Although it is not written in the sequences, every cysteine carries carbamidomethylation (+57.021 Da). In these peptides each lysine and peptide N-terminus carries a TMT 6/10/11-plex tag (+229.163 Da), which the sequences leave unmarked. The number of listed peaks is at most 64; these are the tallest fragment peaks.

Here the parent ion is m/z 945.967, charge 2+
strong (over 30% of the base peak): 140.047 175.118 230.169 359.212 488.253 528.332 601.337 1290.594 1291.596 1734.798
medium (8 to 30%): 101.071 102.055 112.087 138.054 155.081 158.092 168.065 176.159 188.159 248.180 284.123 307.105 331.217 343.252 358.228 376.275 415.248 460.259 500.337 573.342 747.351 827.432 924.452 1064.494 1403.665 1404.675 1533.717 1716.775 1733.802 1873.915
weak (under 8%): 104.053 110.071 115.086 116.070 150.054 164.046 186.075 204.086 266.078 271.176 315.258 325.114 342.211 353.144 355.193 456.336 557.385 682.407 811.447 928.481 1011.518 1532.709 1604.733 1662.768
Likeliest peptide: EELPETTNMEEALR
P(correct): 99%
Also possible: none close
PTMs: only the fixed ones | Explained intensity: 44% | Bond coverage: 6 of 13 | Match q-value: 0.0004 | Protein: Calponin-homology (CH) domain-containing protein (NEMVEDRAFT_v1g136666, A7SXE6) | Location: 37-50 | Species: Nematostella vectensis | Residues the ladder does not order: P4-E5, T7-L13
Peak assignments:
| m/z | ion |
|---|---|
| 102.06 | E immonium |
| 104.05 | M immonium |
| 112.09 | R-NH3 immonium |
| 158.09 | y1-NH3 |
| 175.12 | y1 |
| 230.17 | whole tag |
| 271.18 | y2-NH3 |
| 331.22 | a1 |
| 342.21 | y3-NH3 |
| 359.21 | b1 |
| 460.26 | a2 |
| 488.25 | b2 |
| 573.34 | a3 |
| 601.34 | b3 |
| 827.43 | b5 |
| 928.48 | b6 |
| 1011.52 | b7-H2O |
| 1064.49 | y9 |
| 1290.59 | y11 |

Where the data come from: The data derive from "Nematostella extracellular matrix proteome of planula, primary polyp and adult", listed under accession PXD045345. The sample derives from Nematostella vectensis. Sample details: material: decellularized mesoglea (extracellular matrix). Digestion of the proteins employed trypsin. Instrument | Q Exactive.